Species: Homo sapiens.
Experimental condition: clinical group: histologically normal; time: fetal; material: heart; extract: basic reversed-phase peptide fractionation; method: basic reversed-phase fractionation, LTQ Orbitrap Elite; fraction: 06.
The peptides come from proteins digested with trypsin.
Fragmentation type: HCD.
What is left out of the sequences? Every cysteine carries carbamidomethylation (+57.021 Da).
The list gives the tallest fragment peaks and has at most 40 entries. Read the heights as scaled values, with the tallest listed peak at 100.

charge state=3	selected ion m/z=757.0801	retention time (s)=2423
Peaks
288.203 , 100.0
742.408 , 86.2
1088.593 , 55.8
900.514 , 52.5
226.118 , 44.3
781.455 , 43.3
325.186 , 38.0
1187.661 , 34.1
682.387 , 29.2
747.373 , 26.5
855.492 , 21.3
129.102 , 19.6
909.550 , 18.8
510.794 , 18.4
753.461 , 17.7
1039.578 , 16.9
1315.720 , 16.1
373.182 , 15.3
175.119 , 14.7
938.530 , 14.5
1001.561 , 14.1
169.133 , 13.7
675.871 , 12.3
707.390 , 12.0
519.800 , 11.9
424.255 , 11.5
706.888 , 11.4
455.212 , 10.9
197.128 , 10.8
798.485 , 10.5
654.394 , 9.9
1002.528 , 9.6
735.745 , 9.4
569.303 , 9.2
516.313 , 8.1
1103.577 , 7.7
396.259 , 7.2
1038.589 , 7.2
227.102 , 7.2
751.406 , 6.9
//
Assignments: 288.203 = y2, 742.408 = y6, 781.455 = b7, 682.387 = b6, 855.492 = y7, 909.550 = b8, 510.794 = b9-H2O^2+, 753.461 = a7, 1039.578 = y9-CH4SO, 373.182 = b3, 175.119 = y1, 938.530 = y8-CH4SO, 169.133 = PV-CO internal, 519.800 = b9^2+, 455.212 = PELD internal, 197.128 = PV internal, 654.394 = a6, 1002.528 = y8, 735.745 = precursor-CH4SO^3+, 569.303 = b5, 516.313 = y4, 1103.577 = y9, 1038.589 = b9, 227.102 = PE internal, 751.406 = precursor-NH3^3+
Sequence: ESRPVIVKEQTM(+15.99)LPELDLR [99%]
Calculated monoisotopic mass: 2268.2148 Da | Error: +1.6 ppm | Share of listed intensity explained: 59% | Cleavages seen: 13 of 18 | Protein match: Titin (TTN, Q8WZ42) | Residues: 21977-21995 | Protein's organism: Homo sapiens | Observed mass: 2268.218 Da | Order not fixed by the main ion series: E1-R3, P4-V5, P14-E15, L16-D17